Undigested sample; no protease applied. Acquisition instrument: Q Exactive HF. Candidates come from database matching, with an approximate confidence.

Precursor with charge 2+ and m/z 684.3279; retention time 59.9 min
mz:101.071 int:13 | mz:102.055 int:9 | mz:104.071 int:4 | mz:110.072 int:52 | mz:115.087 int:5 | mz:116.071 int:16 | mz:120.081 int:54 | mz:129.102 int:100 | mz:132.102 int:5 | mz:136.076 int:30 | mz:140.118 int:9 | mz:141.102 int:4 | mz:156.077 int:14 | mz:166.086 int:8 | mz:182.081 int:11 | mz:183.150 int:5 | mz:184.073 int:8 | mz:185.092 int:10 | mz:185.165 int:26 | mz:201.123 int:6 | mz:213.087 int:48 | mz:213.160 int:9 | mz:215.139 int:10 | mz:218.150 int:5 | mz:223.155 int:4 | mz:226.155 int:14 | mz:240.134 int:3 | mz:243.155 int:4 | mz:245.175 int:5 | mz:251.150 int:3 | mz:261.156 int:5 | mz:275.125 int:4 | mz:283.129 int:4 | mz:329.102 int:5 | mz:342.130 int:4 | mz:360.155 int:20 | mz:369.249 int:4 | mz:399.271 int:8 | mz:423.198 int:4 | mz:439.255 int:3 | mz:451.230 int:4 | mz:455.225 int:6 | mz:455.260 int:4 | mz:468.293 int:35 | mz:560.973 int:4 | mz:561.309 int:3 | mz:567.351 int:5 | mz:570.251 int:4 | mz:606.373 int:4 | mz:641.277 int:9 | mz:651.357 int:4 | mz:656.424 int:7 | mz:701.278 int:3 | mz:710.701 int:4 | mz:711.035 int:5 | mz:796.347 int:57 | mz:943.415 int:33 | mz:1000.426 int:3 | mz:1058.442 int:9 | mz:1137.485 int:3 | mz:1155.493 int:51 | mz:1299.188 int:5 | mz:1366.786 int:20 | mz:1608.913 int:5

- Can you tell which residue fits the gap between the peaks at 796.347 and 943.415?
  The step is 147.068; phenylalanine (F) has residue mass 147.068 and matches it.

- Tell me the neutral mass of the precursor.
  1366.641 Da [(m/z − 1.00728) × 2].

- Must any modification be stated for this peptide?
  None.

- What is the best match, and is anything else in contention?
  VIPDFPEDEGIH
Certainty: 99%

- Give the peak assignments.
  * 156.077 = y1 +H
* 455.225 = y4 +EGI
* 570.251 = y5 +D
* 796.347 = y7 +PE
* 943.415 = y8 +F
* 1058.442 = y9 +D
* 1155.493 = y10 +P
* 213.160 = b2 +VI
* 251.150 = y2-H2O
* 1137.485 = y10-H2O
* 185.165 = a2
* 342.130 = int PED
* 360.155 = int PDF
* 641.277 = int PEDEGI
* 701.278 = int PDFPED
* 102.055 = E immonium
* 110.072 = H immonium
* 120.081 = F immonium

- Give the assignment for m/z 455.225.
  The signal at m/z 455.225 is annotated y4: the last 4 residues (EGIH), charge 1+.